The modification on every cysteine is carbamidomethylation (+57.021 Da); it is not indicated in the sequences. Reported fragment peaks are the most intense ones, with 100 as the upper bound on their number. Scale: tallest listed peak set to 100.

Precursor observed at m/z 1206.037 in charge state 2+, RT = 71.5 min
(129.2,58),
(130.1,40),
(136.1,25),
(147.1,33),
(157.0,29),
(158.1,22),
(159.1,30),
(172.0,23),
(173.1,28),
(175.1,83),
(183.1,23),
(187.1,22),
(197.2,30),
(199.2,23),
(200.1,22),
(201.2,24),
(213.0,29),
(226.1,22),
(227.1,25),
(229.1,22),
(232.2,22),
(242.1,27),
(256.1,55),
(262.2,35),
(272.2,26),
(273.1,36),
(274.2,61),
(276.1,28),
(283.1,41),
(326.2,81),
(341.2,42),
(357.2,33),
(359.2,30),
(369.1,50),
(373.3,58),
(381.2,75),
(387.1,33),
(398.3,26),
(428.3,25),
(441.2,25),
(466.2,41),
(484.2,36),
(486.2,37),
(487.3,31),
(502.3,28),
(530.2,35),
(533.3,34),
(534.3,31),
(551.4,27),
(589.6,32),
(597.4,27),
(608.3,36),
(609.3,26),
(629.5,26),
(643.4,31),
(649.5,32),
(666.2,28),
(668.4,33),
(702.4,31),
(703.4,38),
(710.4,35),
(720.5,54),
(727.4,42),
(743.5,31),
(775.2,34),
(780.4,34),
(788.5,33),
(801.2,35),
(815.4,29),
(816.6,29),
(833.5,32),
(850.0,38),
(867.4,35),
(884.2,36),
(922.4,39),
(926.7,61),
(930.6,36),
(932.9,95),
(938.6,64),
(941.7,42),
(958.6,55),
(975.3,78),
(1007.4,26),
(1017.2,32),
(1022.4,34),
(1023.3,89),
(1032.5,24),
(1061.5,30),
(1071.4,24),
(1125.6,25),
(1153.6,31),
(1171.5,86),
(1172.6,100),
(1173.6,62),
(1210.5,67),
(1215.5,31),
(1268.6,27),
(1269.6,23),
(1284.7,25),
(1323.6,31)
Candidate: QGDPLDTETMIGSQASNDQFEK - 0.99
Formula: C99H155N27O41S; Observed mass: 2410.059 Da
Explained peaks:
ion	m/z
y1-H2O	129.2
y1	147.1
a3	273.1
y2	276.1
b4	398.3
y4	551.4
b6-H2O	608.3
y5	666.2
b7-NH3	710.4
b7	727.4
y6	780.4
y7	867.4
y8	938.6
b10-NH3	1071.4
y10	1153.6
y11	1210.5
y12	1323.6

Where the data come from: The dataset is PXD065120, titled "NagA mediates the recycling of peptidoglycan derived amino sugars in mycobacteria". Sample species: Mycolicibacterium smegmatis. Experimental condition: material: whole cells; medium: Middlebrook 7H9; time: mid-exponential phase (OD600 0.8); genotype: nagA deletion mutant. Protease used: trypsin. Instrument = Orbitrap Fusion. Fragment tolerance: 0.5 m/z.